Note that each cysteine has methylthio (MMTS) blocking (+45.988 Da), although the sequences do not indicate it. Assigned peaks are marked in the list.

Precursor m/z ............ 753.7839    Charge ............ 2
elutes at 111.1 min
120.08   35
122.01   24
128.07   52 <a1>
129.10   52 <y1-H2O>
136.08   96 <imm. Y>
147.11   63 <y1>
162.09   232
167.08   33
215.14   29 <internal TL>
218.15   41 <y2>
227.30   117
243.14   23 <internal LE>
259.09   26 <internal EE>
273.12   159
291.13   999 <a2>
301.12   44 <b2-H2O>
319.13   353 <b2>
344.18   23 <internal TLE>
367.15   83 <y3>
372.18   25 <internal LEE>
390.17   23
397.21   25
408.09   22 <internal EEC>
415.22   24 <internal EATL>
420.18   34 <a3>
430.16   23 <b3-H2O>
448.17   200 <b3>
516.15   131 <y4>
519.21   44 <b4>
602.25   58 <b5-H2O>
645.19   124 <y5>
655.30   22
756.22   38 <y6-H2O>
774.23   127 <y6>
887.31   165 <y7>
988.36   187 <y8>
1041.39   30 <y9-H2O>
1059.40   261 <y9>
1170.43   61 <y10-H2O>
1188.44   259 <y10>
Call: (+26)-EYEATLEECCAK (prob. 85%)
Intensity explained: 85%; Bonds covered: 10 of 11; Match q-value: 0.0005; Species: Bos taurus; Precursor neutral mass: 1505.553 Da

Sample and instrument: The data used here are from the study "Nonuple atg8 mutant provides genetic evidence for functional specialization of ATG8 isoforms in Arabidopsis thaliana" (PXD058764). The origin of the sample is Arabidopsis thaliana. Recorded for this sample: strain: Col-0; material: seedlings, 7-day-old; extract: streptavidin pull-down of biotinylated proteins, on-bead trypsin digest. Protease used: trypsin. Fragmentation by HCD; spectra measured on Orbitrap Exploris 480.